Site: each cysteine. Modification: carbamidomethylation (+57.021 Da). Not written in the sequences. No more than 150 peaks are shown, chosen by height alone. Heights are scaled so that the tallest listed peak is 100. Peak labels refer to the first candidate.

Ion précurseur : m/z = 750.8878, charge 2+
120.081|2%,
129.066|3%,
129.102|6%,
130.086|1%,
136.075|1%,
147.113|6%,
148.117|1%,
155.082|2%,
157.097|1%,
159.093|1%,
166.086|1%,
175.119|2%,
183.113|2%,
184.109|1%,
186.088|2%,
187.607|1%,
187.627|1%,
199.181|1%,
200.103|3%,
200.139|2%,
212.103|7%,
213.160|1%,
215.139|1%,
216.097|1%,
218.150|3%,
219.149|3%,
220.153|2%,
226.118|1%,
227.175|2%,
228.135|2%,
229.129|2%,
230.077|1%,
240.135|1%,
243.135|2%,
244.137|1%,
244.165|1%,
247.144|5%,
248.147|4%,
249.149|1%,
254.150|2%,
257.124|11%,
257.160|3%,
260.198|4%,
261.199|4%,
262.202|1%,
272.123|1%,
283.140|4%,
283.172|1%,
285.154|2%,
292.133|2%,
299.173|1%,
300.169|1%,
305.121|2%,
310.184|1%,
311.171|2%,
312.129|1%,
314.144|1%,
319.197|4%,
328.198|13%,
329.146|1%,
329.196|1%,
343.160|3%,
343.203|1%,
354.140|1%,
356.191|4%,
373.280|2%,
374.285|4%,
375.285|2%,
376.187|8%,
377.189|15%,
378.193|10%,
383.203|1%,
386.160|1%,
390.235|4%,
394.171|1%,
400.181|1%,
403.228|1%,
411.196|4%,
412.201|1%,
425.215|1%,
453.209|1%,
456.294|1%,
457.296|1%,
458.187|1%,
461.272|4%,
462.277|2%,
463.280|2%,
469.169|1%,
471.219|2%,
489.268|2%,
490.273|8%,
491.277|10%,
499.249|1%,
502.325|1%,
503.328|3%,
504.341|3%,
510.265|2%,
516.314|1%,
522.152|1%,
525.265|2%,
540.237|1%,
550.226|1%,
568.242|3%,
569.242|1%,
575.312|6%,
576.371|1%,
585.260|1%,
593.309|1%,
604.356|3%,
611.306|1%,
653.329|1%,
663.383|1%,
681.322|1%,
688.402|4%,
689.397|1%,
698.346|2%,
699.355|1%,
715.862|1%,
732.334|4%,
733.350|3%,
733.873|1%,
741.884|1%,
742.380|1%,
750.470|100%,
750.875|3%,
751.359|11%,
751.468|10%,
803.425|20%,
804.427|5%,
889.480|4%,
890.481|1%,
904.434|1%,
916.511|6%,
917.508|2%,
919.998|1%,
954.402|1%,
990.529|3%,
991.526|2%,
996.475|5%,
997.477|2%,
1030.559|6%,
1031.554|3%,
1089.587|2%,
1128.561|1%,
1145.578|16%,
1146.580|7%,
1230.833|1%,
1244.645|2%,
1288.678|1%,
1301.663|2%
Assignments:
129.07	b2
129.10	y1-H2O
130.09	y1-NH3
147.11	y1
148.12	y1 isotope
186.09	internal GAG
200.10	b3
200.14	y2-H2O
218.15	y2
228.14	internal AGV
229.13	a4
257.12	b4
272.12	internal GVD
285.15	internal GAGV
299.17	internal INA
319.20	y3
328.20	a5
329.15	internal VDN
343.16	internal DNI
356.19	b5
390.24	y4
453.21	b6-H2O
458.19	internal DNID
461.27	y5
462.28	y5 isotope
471.22	b6
568.24	b7-NH3
569.24	b7-NH3 isotope
575.31	y6
585.26	b7
681.32	b8-NH3
688.40	y7
698.35	b8
699.36	b8 isotope
741.88	p-H2O++
742.38	p-H2O++ isotope
803.43	y8
804.43	y8 isotope
916.51	y9
917.51	y9 isotope
1030.56	y10
1031.55	y10 isotope
1128.56	y11-NH3
1145.58	y11
1146.58	y11 isotope
1244.65	y12
1301.66	y13
Potential peptides:
- AGAGVDNIDINAATAK: 0.99
Modifications: none; Formula: C62H105N19O24; Monoisotopic mass: 1499.7580 Da; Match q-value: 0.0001; Protein's organism: Psylliodes chrysocephalus; Observed mass: 1499.761 Da; Order not shown by the fragments: A1-G2

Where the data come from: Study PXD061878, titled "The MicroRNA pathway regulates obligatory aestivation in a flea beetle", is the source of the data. The biological source of the sample is Psylliodes chrysocephalus. Sample details: material: whole body, adult females (pool of 4). Enzyme: trypsin. MS2 spectra: HCD, acquired on Q Exactive.